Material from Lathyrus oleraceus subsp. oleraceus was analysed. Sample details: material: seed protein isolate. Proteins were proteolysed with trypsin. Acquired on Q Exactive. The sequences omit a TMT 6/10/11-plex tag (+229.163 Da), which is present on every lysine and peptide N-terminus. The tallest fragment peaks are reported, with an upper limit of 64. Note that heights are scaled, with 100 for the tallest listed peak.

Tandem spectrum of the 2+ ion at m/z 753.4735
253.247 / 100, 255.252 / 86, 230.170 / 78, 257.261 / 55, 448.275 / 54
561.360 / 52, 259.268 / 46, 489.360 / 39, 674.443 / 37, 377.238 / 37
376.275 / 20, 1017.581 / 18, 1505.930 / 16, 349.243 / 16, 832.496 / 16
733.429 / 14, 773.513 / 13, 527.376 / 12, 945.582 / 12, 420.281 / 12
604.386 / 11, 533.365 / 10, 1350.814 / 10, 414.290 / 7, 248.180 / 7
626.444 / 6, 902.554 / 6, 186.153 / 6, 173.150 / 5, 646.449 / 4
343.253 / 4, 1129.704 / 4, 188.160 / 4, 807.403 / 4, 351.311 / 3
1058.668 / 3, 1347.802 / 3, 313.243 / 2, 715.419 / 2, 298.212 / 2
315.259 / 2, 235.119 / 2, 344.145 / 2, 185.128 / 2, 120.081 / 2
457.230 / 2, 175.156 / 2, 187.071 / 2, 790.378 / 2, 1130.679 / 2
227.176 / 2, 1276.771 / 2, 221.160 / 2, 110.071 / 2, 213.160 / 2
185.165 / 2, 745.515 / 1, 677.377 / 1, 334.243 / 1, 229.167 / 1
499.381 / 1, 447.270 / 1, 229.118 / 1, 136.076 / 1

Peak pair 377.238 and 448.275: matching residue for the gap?
Gap: 71.037 | Match: alanine (A) | Residue mass: 71.037

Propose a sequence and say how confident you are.
FALLVEDLK (confidence 99%)

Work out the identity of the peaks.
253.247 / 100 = ?, 255.252 / 86 = ?, 230.170 / 78 = whole tag, 257.261 / 55 = ?, 448.275 / 54 = b2
561.360 / 52 = b3, 259.268 / 46 = ?, 489.360 / 39 = y2, 674.443 / 37 = b4, 377.238 / 37 = b1
376.275 / 20 = y1, 1017.581 / 18 = b7, 1505.930 / 16 = parent, 349.243 / 16 = a1, 832.496 / 16 = y5
733.429 / 14 = y4, 773.513 / 13 = b5, 527.376 / 12 = ?, 945.582 / 12 = y6, 420.281 / 12 = a2
604.386 / 11 = y3, 533.365 / 10 = a3, 1350.814 / 10 = ?, 414.290 / 7 = ?, 248.180 / 7 = ?
626.444 / 6 = ?, 902.554 / 6 = b6, 186.153 / 6 = ?, 173.150 / 5 = ?, 646.449 / 4 = a4
343.253 / 4 = ?, 1129.704 / 4 = y8, 188.160 / 4 = ?, 807.403 / 4 = ?, 351.311 / 3 = ?
1058.668 / 3 = y7, 1347.802 / 3 = ?, 313.243 / 2 = ?, 715.419 / 2 = y4-H2O, 298.212 / 2 = internal ALL
315.259 / 2 = ?, 235.119 / 2 = ?, 344.145 / 2 = internal VED, 185.128 / 2 = internal AL, 120.081 / 2 = immonium F
457.230 / 2 = internal LVED, 175.156 / 2 = ?, 187.071 / 2 = ?, 790.378 / 2 = ?, 1130.679 / 2 = ?
227.176 / 2 = internal LL, 1276.771 / 2 = ?, 221.160 / 2 = ?, 110.071 / 2 = ?, 213.160 / 2 = internal LV
185.165 / 2 = internal LV-CO, 745.515 / 1 = a5, 677.377 / 1 = ?, 334.243 / 1 = ?, 229.167 / 1 = ?
499.381 / 1 = ?, 447.270 / 1 = ?, 229.118 / 1 = internal VE, 136.076 / 1 = ?